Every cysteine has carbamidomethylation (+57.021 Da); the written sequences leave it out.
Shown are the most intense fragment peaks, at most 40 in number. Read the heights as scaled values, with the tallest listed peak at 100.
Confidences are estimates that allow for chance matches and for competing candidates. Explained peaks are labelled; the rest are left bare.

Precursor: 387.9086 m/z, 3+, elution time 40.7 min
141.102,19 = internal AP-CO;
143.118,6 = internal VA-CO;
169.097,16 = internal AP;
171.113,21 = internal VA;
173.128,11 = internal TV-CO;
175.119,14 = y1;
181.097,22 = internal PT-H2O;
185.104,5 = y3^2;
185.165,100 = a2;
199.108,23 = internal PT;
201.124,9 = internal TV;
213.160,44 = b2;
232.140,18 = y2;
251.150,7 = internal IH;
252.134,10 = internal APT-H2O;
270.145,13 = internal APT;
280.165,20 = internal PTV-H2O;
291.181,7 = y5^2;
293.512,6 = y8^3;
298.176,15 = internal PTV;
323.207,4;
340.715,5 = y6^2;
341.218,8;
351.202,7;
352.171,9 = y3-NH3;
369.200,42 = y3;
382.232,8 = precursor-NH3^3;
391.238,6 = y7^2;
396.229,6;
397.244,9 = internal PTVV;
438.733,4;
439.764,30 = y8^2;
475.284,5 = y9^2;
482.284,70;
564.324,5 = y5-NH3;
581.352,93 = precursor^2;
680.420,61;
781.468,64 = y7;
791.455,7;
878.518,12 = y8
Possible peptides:
- IVAPTVVIHGR: 0.99
Mods: none
Molecular formula: C53H92N16O13
Precursor mass error: +0.9 ppm
Explained intensity: 80%
Cleavages seen: 8 of 10
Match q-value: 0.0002

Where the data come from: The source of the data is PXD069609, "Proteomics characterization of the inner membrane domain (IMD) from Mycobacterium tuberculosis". The sample was sourced from Mycobacterium tuberculosis TBR27. Sample conditions: material: inner membrane domain fraction; medium: Middlebrook 7H9 with OADC. Peptides were produced with trypsin as the protease. Spectrometer: Q Exactive.